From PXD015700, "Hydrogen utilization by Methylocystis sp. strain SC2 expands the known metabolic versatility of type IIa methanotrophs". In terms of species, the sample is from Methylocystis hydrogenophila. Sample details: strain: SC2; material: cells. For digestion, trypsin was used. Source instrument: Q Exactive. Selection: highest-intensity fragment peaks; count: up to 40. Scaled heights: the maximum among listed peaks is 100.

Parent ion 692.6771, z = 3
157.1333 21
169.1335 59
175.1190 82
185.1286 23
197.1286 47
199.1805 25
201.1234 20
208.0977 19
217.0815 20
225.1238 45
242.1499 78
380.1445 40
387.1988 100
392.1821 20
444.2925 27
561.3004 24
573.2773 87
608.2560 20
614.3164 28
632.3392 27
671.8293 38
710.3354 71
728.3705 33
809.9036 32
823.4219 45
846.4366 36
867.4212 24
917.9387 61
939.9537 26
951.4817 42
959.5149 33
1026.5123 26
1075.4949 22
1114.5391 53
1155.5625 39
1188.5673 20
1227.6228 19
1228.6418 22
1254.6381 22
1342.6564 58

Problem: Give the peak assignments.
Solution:
175.1190	y1
217.0815	TD internal
225.1238	b2-17
242.1499	b2
380.1445	TDY internal
387.1988	y3
392.1821	DYI internal
573.2773	y4
614.3164	y9(2+)
671.8293	y10(2+)
710.3354	y5
728.3705	y11(2+)
809.9036	y12(2+)
823.4219	y6
867.4212	y13(2+)
917.9387	y14(2+)
951.4817	y7
1114.5391	y8
1227.6228	y9
1342.6564	y10

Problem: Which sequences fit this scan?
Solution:
1) LQTDYIDLYQLHWPDR (confidence 0.99)